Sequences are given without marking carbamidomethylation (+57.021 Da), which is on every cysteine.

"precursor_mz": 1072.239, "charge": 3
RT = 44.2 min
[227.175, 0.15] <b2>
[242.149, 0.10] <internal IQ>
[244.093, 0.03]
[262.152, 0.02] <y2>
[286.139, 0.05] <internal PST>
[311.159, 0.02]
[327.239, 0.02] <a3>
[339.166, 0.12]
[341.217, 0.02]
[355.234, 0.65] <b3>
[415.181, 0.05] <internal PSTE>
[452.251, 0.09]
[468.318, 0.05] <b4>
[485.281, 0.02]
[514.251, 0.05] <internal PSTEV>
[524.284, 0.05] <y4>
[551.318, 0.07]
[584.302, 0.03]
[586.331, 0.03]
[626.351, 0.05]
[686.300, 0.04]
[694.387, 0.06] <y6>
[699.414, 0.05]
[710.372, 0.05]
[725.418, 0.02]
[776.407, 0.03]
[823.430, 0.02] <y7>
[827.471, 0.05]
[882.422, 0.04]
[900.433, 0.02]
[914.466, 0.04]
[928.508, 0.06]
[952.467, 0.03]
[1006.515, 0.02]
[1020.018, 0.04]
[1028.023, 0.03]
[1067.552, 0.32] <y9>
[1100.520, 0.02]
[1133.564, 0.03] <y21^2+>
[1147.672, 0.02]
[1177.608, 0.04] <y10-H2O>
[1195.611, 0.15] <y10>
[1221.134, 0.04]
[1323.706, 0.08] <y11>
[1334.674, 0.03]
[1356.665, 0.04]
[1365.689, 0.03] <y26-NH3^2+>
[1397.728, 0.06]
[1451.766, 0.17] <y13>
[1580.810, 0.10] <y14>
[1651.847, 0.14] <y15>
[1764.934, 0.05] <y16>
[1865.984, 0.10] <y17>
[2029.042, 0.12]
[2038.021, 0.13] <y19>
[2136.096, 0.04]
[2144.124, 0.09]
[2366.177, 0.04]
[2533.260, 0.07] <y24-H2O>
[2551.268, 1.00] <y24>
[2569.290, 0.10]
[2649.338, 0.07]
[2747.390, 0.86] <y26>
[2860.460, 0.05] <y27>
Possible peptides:
1. IIQIPVPSTEVGDTLAEGAKQPFEAVYVSR [confident, 99%]
Modifications: none
Molecular formula: C145H232N36O46
Bonds covered: 18 of 29
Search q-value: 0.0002
Neutral mass: 3213.695 Da
Order not shown by the fragments: P5-V6, P7-T9, E10-V11, G12-D13, G18-A19, P22-F23, A25-V26, Y27-V28, S29-R30

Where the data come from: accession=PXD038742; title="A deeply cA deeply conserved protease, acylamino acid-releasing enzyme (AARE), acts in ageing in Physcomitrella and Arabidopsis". Recorded for this sample: organism: Physcomitrella patens. Digestion: trypsin. Instrument of acquisition: Q Exactive.